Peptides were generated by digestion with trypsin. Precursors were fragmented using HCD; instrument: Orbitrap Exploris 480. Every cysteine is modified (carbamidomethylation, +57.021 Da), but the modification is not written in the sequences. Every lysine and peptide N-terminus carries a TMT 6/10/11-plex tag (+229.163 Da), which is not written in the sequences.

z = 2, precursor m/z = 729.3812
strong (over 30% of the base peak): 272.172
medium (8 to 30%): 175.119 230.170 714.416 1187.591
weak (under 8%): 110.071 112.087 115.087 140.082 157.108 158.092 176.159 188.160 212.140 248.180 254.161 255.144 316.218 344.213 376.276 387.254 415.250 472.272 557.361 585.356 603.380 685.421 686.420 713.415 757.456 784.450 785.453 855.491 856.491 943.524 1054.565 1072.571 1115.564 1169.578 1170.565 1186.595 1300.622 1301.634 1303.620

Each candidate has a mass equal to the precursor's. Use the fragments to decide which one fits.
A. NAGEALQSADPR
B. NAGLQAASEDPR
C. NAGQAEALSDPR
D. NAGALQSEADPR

B = NAGLQAASEDPR. b and y ions with a match: 6 for A, 10 for B, 6 for C and 7 for D.

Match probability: 99%
Explained peaks: 175.119 -> y1 | 272.172 -> y2 | 344.213 -> b1 | 415.250 -> b2 | 472.272 -> b3 | 585.356 -> b4 | 713.415 -> b5 | 784.450 -> b6 | 855.491 -> b7 | 1186.595 -> b10 | 157.108 -> y1-H2O | 158.092 -> y1-NH3 | 254.161 -> y2-H2O | 255.144 -> y2-NH3 | 316.218 -> a1 | 387.254 -> a2 | 557.361 -> a4 | 685.421 -> a5 | 112.087 -> imm. R-NH3 | 230.170 -> cleaved tag